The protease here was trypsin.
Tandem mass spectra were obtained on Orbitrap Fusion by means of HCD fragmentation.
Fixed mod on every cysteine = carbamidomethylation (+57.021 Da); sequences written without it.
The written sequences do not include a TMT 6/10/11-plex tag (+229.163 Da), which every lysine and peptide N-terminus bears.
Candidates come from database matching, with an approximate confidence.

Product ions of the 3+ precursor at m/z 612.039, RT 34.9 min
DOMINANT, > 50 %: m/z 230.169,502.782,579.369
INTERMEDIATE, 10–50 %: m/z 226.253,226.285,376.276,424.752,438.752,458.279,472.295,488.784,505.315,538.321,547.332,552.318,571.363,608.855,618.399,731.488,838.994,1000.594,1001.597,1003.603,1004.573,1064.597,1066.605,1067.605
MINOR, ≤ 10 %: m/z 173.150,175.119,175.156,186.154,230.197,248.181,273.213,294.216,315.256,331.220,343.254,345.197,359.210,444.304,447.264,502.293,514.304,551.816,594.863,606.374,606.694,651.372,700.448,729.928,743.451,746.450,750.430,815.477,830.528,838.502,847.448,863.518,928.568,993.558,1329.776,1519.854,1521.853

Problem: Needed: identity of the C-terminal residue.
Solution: Lysine (K)

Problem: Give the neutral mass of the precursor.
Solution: A neutral mass of 1833.095 Da follows from (m/z − 1.00728) × 3.

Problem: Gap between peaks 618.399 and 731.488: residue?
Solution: The interval measures 113.089 and matches leucine or isoleucine (L/I), residue mass 113.084.

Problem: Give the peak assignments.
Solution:
230.169 → cleaved tag
294.216 → b1²⁺
376.276 → y1
438.752 → b3²⁺
502.782 → b4²⁺
505.315 → y2
552.318 → b5²⁺
606.374 → prec-NH3³⁺
608.855 → b6²⁺
618.399 → y3
729.928 → b8²⁺
731.488 → y4
1004.573 → b4
1329.776 → b7

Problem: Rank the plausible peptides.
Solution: KCEQVLIEK
Match probability: 0.99
Lower-ranked matches: n/a

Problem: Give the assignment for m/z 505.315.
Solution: Peak m/z 505.315 -> y2: the last 2 residues (EK), charge 1+.

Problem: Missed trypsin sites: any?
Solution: 1 skipped, after K1.